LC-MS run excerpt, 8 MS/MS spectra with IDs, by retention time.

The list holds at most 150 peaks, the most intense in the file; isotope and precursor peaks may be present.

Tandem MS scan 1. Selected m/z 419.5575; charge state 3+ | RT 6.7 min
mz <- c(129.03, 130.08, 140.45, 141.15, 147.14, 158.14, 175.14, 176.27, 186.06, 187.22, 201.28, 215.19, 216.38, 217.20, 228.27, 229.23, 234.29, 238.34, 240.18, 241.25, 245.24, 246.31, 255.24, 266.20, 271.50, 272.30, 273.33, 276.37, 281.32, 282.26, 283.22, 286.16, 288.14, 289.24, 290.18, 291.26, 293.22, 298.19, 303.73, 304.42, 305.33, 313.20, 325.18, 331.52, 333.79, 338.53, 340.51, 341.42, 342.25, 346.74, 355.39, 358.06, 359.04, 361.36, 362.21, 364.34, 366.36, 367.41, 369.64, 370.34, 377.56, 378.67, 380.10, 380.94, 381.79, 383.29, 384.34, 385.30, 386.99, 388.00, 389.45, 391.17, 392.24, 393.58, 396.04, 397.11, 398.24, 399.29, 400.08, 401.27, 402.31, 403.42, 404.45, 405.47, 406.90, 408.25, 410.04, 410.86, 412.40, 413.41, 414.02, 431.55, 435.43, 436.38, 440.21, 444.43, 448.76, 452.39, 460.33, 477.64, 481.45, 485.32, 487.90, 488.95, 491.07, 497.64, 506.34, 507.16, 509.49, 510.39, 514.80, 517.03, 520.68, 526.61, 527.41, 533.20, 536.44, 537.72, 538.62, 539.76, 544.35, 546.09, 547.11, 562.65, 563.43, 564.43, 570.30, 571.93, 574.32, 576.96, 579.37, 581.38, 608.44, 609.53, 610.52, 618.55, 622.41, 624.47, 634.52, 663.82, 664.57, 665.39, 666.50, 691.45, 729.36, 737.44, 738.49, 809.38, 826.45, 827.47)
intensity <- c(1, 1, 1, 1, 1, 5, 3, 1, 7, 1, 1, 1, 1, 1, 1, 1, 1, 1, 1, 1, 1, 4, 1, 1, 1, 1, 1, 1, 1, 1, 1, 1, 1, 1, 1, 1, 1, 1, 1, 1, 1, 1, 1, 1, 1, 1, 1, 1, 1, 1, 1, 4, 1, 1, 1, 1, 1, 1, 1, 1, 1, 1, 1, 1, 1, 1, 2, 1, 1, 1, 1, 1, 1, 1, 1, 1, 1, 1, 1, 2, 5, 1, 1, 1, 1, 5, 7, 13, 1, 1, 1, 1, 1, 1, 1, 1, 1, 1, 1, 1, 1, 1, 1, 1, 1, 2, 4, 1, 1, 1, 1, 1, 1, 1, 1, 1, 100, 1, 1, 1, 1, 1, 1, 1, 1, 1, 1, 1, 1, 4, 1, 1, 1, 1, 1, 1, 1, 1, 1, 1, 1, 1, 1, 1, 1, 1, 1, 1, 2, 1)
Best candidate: NAPSKGQNVDVK
Est. probability: 0.90
Could also be: none close
Formula: C52H89N17O19; Precursor mass error: -1.1 ppm; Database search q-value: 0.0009; Measured neutral mass: 1255.651 Da
Identified fragments: [(246.31, "y2 +VK"), (536.44, "y10²⁺"), (358.06, "y10³⁺"), (186.06, "b2 +NA"), (506.34, "b10²⁺"), (158.14, "a2")]

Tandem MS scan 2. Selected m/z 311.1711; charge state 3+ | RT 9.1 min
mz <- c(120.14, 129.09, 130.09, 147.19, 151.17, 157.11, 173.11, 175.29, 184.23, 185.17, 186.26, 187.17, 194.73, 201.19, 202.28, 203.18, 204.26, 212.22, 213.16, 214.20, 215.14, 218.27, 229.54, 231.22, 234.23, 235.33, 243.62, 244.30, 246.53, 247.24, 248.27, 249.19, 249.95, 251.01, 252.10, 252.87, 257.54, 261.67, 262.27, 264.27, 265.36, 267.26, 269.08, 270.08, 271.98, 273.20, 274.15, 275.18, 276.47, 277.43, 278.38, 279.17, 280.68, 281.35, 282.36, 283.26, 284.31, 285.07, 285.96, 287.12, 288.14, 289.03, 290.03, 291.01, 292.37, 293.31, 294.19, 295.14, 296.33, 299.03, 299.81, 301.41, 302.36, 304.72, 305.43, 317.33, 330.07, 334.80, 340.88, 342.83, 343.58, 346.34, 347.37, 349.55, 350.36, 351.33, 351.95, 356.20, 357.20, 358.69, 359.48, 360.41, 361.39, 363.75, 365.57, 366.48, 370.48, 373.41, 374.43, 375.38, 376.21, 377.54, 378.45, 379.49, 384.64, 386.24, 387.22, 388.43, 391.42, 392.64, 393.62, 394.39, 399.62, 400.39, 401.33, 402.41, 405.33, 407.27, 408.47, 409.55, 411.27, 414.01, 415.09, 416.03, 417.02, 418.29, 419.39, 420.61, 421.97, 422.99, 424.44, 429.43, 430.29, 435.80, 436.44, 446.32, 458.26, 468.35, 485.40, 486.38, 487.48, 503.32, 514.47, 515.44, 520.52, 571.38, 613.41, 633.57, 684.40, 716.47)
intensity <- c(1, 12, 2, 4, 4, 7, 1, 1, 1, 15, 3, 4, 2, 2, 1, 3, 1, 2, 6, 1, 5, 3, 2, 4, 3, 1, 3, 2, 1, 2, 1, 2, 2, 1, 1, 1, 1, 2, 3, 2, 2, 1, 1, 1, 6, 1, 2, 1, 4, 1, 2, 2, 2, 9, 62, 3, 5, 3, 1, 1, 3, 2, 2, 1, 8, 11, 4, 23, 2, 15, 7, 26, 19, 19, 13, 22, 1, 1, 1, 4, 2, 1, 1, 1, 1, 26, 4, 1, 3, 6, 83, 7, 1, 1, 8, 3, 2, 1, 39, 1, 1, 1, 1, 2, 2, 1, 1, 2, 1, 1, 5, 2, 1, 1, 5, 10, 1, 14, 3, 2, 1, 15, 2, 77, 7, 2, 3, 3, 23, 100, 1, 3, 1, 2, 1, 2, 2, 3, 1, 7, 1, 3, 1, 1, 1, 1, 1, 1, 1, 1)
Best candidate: SPNFGKPGK
Est. probability: 0.99
Could also be: none close
Formula: C42H66N12O12; Precursor mass error: -0.9 ppm; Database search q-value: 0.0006; Measured neutral mass: 930.491 Da
Identified fragments: [(147.19, "y1 +K"), (301.41, "y3 +PG"), (429.43, "y4 +K"), (486.38, "y5 +G"), (317.33, "y6²⁺ +F"), (374.43, "y7²⁺ +N"), (422.99, "y8²⁺ +P"), (282.36, "y8³⁺"), (185.17, "b2 +SP"), (299.03, "b3 +N"), (446.32, "b4 +F"), (503.32, "b5 +G"), (129.09, "y1-H2O"), (305.43, "prec-H2O³⁺"), (487.48, "y5 M+1")]

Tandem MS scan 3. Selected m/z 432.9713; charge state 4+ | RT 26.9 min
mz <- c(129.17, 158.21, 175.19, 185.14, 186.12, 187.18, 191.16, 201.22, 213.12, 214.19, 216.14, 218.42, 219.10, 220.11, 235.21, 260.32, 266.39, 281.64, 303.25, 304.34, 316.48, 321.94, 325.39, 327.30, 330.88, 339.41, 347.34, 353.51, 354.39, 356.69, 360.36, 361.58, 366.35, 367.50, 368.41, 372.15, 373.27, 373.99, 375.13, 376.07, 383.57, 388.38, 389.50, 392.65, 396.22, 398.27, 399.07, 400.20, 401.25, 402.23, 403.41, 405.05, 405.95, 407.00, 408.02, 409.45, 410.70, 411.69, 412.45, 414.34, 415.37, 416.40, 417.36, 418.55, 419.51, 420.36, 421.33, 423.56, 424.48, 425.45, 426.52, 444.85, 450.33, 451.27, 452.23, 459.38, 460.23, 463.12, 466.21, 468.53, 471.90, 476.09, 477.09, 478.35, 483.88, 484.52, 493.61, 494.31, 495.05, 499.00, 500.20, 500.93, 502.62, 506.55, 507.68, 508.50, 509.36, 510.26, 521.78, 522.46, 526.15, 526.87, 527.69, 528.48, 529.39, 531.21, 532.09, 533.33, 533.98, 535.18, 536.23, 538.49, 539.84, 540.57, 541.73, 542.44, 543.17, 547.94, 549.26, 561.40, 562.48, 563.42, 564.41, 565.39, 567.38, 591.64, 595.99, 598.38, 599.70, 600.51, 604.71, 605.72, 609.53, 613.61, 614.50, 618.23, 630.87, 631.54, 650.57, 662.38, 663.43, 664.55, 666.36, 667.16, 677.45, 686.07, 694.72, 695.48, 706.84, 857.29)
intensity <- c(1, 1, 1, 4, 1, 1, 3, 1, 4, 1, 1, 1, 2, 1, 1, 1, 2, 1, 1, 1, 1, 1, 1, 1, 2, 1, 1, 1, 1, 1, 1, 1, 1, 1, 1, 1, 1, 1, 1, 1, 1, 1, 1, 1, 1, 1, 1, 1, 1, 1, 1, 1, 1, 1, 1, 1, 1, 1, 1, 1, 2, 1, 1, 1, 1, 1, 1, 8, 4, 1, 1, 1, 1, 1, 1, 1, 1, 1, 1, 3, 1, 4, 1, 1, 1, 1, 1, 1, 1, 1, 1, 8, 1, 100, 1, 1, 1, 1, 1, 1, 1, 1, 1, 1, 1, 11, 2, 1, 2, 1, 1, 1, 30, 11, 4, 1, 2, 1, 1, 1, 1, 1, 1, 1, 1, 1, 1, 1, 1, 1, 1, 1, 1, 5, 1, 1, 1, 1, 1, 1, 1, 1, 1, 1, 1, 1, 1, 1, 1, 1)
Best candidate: LVNANHYAADEVREK
Est. probability: 0.90
Could also be: none close
Formula: C74H117N23O25; Precursor mass error: -1.7 ppm; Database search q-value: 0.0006; Protein match: Spectrin alpha chain (CGI_10025721, K1R401); Measured neutral mass: 1727.856 Da
Identified fragments: [(531.21, "y4"), (266.39, "y4²⁺"), (330.88, "y5²⁺ +E"), (423.56, "y7²⁺ +AD"), (540.57, "y9²⁺ +YA"), (506.55, "y13³⁺"), (213.12, "b2 +LV"), (185.14, "a2"), (532.09, "y4 M+1")]

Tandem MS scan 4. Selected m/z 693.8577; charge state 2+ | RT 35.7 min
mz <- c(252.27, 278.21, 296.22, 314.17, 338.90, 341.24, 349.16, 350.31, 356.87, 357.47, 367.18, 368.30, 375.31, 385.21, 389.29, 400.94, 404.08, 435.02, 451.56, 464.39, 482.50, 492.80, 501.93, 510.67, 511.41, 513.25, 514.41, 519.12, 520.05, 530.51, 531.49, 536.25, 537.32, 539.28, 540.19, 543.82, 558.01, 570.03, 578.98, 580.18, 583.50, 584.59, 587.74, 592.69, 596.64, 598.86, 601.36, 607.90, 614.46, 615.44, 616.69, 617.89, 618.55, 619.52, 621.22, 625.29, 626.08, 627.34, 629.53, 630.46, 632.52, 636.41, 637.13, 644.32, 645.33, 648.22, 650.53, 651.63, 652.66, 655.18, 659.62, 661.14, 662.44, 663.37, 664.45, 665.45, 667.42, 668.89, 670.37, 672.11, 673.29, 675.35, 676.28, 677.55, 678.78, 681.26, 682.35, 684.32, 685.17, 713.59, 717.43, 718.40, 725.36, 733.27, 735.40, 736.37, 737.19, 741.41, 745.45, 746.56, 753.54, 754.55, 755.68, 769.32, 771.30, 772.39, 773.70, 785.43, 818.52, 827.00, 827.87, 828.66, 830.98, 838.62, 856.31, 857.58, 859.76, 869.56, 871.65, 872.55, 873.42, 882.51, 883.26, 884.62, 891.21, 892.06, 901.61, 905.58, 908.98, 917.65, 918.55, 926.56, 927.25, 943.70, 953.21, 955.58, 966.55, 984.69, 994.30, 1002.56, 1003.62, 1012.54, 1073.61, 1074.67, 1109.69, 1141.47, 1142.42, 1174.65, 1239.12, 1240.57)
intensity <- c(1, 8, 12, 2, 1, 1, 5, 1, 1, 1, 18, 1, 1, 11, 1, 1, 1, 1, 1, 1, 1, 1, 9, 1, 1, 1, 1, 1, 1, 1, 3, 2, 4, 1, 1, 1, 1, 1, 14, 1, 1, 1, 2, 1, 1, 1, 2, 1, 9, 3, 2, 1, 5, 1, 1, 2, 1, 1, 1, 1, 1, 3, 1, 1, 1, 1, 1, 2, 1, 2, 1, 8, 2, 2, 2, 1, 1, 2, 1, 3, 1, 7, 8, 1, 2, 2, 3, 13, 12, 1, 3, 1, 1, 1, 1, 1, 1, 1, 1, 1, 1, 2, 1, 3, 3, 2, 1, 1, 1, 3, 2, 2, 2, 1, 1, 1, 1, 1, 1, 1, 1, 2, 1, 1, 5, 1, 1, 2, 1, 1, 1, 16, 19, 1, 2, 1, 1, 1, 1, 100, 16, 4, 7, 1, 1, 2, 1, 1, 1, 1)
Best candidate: DPTAPSTVSGVEVK
Est. probability: 0.99
Could also be: none close
Formula: C59H99N15O23; Precursor mass error: -2.1 ppm; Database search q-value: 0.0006; Protein match: Uncharacterized protein (A0A8W8NR62); Measured neutral mass: 1385.701 Da
Identified fragments: [(531.49, "y5"), (618.55, "y6 +S"), (717.43, "y7 +V"), (905.58, "y9 +ST"), (1002.56, "y10 +P"), (501.93, "y10²⁺"), (1073.61, "y11 +A"), (537.32, "y11²⁺"), (636.41, "y13²⁺ +PT"), (314.17, "b3 +DPT"), (385.21, "b4 +A"), (769.32, "b8"), (1012.54, "b11 +SGV"), (578.98, "y12-H2O²⁺"), (296.22, "b3-H2O"), (367.18, "b4-H2O"), (368.30, "b4-H2O M+1"), (619.52, "y6 M+1"), (718.40, "y7 M+1"), (1003.62, "y10 M+1"), (1074.67, "y11 M+1")]

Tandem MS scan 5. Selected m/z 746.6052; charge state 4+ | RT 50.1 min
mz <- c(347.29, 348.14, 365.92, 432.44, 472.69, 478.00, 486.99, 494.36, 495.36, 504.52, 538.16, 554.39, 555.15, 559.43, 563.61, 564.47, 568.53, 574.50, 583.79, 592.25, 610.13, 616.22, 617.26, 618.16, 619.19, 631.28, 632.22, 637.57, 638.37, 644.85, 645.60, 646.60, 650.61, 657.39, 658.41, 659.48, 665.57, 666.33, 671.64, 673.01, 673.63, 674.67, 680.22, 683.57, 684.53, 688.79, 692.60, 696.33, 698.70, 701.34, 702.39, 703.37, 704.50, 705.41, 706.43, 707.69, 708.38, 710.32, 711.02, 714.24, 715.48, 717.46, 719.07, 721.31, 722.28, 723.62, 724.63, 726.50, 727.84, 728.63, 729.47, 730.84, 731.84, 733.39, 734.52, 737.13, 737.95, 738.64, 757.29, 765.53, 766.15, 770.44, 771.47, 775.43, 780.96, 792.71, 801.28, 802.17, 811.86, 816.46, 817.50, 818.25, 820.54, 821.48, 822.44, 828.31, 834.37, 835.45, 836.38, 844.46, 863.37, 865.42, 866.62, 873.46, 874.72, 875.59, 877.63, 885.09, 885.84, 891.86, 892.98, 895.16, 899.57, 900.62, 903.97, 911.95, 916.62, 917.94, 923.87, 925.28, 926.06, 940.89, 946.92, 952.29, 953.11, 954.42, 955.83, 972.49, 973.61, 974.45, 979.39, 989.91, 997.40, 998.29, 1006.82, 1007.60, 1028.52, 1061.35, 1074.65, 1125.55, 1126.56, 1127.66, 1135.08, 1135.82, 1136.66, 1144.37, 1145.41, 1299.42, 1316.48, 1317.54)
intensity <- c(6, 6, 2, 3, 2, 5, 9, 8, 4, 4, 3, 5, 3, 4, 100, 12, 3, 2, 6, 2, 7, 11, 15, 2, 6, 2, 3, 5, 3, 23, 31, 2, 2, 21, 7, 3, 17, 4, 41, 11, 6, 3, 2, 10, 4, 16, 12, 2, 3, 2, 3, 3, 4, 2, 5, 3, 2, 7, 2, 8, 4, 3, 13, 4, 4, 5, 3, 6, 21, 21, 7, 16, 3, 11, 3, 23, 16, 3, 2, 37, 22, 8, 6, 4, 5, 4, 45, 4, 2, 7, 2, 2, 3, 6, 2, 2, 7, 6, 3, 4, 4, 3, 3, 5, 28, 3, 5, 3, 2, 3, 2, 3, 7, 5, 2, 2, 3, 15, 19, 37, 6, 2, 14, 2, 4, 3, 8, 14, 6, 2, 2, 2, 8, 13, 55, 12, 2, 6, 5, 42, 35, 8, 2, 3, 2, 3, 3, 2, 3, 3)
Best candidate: KSPPAYGDGVYTM[+15.9949]AGQNRPNPFDISER
Est. probability: 0.99
Could also be: none close
Formula: C129H195N37O43S; Precursor mass error: -0.4 ppm; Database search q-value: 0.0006; Measured neutral mass: 2982.392 Da
Identified fragments: [(863.37, "y7"), (673.01, "y11²⁺"), (737.13, "y12²⁺ +Q"), (765.53, "y13²⁺ +G"), (801.28, "y14²⁺ +A"), (874.72, "y15²⁺ +M[+15.9949]"), (925.28, "y16²⁺ +T"), (617.26, "y16³⁺"), (1006.82, "y17²⁺ +Y"), (671.64, "y17³⁺"), (701.34, "b7"), (816.46, "b8 +D"), (873.46, "b9 +G"), (972.49, "b10 +V"), (486.99, "b10²⁺"), (692.60, "b13²⁺ +YTM[+15.9949]"), (727.84, "b14²⁺ +A"), (955.83, "b18²⁺"), (719.07, "b14-H2O²⁺"), (817.50, "b8 M+1"), (973.61, "b10 M+1")]

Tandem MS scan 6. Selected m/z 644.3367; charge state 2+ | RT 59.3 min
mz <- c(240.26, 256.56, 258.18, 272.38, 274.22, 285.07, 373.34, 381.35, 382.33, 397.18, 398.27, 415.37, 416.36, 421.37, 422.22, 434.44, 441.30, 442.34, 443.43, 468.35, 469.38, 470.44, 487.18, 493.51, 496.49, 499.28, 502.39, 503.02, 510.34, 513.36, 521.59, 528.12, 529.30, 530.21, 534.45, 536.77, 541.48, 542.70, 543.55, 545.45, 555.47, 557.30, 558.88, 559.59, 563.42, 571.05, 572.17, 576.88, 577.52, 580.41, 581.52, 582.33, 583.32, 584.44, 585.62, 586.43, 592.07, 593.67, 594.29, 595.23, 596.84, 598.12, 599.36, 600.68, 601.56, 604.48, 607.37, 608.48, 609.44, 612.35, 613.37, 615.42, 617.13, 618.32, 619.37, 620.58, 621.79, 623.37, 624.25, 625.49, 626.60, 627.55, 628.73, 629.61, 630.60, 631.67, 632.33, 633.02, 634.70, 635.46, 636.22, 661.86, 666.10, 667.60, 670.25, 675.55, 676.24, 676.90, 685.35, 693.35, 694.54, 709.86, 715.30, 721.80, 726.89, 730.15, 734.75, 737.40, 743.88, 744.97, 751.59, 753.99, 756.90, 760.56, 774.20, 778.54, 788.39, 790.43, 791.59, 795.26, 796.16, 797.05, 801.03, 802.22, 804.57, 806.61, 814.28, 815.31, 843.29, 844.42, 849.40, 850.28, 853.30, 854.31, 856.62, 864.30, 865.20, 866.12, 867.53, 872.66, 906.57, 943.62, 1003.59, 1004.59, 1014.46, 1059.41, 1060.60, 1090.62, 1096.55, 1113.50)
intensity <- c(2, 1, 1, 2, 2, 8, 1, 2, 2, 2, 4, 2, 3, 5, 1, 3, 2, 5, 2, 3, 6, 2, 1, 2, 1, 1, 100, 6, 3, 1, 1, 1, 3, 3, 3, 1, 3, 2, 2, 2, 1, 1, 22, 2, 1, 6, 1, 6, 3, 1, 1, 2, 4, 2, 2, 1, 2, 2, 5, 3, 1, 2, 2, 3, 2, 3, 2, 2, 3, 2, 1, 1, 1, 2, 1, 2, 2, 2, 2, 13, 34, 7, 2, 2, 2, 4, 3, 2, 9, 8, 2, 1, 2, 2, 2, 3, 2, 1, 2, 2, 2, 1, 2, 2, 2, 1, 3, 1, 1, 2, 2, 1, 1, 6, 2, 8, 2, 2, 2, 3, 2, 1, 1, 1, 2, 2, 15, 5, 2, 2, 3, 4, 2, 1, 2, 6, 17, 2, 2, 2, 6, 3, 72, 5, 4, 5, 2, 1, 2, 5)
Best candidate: GNLPGAEDLFVR
Est. probability: 0.99
Could also be: none close
Formula: C57H90N16O18; Precursor mass error: -2.4 ppm; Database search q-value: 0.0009; Measured neutral mass: 1286.659 Da
Identified fragments: [(274.22, "y2 +VR"), (534.45, "y4 +LF"), (778.54, "y6 +ED"), (906.57, "y8 +GA"), (1003.59, "y9 +P"), (502.39, "y9²⁺"), (558.88, "y10²⁺ +L"), (285.07, "b3 +GNL"), (382.33, "b4 +P"), (510.34, "b6 +GA"), (867.53, "b9 +EDL"), (1014.46, "b10 +F"), (1113.50, "b11 +V"), (760.56, "y6-H2O"), (1096.55, "b11-NH3"), (1004.59, "y9 M+1")]

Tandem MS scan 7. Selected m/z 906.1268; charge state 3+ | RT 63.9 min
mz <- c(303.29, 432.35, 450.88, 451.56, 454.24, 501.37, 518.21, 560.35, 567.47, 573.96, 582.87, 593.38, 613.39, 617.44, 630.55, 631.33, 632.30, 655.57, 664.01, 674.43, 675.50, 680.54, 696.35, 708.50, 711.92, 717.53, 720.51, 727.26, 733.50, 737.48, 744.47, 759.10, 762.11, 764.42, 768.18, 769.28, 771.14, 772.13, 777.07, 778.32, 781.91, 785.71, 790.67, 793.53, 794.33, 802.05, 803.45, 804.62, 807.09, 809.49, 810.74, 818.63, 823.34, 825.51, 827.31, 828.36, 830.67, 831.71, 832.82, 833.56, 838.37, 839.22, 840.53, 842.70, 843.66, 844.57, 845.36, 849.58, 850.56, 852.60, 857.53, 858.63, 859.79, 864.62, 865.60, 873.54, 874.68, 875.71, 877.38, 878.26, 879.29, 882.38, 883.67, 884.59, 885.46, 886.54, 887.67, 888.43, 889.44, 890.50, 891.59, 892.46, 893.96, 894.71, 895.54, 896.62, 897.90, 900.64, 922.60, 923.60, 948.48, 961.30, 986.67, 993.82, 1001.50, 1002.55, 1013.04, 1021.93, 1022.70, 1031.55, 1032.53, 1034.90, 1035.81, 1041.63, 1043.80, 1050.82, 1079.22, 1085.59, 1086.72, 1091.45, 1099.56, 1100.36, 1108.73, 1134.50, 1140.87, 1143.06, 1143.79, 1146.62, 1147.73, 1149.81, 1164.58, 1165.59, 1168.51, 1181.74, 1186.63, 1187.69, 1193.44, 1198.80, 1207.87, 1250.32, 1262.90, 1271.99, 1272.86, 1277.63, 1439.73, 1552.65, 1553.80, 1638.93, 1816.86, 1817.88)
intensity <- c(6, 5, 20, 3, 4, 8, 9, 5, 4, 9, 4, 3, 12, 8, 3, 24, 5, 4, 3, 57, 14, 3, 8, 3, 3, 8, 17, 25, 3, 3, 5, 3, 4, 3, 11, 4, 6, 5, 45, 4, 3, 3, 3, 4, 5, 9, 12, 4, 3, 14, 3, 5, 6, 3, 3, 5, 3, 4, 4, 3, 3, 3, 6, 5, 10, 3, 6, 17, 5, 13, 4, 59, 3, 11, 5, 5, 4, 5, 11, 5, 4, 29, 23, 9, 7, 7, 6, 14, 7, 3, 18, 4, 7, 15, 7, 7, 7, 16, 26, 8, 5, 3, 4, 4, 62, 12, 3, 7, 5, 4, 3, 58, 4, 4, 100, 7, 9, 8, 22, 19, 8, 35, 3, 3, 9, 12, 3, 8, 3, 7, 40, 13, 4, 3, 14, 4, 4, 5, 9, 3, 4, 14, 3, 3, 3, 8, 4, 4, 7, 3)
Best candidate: ATDMVIPGNGKLELIYTPEGGQEQR
Est. probability: 0.99
Could also be: none close
Formula: C117H190N32O40S; Precursor mass error: +1.8 ppm; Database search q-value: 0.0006; Measured neutral mass: 2715.359 Da
Identified fragments: [(303.29, "y2 +QR"), (432.35, "y3 +E"), (560.35, "y4 +Q"), (617.44, "y5 +G"), (674.43, "y6 +G"), (803.45, "y7 +E"), (450.88, "y8²⁺ +P"), (1001.50, "y9 +T"), (501.37, "y9²⁺"), (1164.58, "y10 +Y"), (1277.63, "y11 +I"), (1043.80, "y19²⁺"), (1100.36, "y20²⁺ +I"), (1149.81, "y21²⁺ +V"), (518.21, "b5"), (631.33, "b6 +I"), (1439.73, "b14"), (720.51, "b14²⁺"), (777.07, "b15²⁺ +I"), (858.63, "b16²⁺ +Y"), (1079.22, "b21²⁺"), (1143.06, "b22²⁺ +Q"), (1207.87, "b23²⁺ +E"), (1271.99, "b24²⁺ +Q"), (1140.87, "y21-H2O²⁺"), (613.39, "b6-H2O"), (768.18, "b15-H2O²⁺"), (849.58, "b16-H2O²⁺"), (882.38, "b9-NH3 or y8-H2O"), (632.30, "b6 M+1"), (675.50, "y6 M+1"), (804.62, "y7 M+1"), (1002.55, "y9 M+1"), (1165.59, "y10 M+1")]

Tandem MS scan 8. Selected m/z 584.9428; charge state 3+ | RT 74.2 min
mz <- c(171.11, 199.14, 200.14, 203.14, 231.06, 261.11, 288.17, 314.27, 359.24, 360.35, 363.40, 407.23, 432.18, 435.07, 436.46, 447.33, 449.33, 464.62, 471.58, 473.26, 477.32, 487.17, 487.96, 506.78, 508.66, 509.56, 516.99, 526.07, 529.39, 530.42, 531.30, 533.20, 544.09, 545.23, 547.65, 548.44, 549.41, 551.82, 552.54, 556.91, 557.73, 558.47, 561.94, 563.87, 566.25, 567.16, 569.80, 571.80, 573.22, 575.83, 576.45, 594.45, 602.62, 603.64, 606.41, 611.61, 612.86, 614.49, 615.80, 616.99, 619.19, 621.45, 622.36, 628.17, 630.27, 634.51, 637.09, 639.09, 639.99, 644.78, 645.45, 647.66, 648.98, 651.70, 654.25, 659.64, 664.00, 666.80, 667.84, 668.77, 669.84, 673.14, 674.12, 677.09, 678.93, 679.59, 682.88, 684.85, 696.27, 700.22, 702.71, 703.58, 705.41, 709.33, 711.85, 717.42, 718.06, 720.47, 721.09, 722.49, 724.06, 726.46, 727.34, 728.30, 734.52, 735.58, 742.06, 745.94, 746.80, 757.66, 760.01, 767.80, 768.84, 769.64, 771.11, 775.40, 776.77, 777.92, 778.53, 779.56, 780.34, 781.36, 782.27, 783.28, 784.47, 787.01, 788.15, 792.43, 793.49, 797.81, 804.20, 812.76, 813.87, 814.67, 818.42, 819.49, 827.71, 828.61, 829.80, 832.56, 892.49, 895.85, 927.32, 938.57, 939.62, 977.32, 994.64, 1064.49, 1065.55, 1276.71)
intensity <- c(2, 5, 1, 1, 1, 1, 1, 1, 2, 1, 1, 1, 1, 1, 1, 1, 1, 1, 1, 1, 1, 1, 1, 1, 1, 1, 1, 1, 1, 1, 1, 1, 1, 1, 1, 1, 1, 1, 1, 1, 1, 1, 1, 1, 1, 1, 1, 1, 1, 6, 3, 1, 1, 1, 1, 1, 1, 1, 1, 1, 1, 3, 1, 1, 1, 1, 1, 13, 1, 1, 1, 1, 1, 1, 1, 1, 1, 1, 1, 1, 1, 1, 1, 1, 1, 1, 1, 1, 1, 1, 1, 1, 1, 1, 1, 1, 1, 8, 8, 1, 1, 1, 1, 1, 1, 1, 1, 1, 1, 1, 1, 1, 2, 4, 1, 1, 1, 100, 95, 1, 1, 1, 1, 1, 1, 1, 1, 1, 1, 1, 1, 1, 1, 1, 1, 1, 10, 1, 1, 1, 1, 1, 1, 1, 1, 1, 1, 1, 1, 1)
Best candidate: VVDYPDHFWFWNK
Est. probability: 0.90
Could also be: none close
Formula: C88H109N19O20; Precursor mass error: -1.7 ppm; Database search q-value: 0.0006; Measured neutral mass: 1751.807 Da
Identified fragments: [(639.09, "y9²⁺"), (720.47, "y10²⁺ +Y"), (777.92, "y11²⁺ +D"), (827.71, "y12²⁺ +V"), (199.14, "b2 +VV"), (576.45, "y4-H2O"), (768.84, "y11-H2O²⁺"), (171.11, "a2")]

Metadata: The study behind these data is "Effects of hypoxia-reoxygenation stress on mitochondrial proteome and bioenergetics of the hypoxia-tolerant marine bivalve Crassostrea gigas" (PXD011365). The sample comes from Magallana gigas. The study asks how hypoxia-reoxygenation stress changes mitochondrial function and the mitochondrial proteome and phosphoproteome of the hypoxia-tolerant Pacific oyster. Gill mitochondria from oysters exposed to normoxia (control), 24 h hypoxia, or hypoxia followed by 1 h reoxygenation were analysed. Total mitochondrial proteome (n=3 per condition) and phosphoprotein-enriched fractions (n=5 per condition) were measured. The sample was digested using trypsin. Fragmentation type: CID. Fragment masses are of low resolution, good to about 0.5 m/z.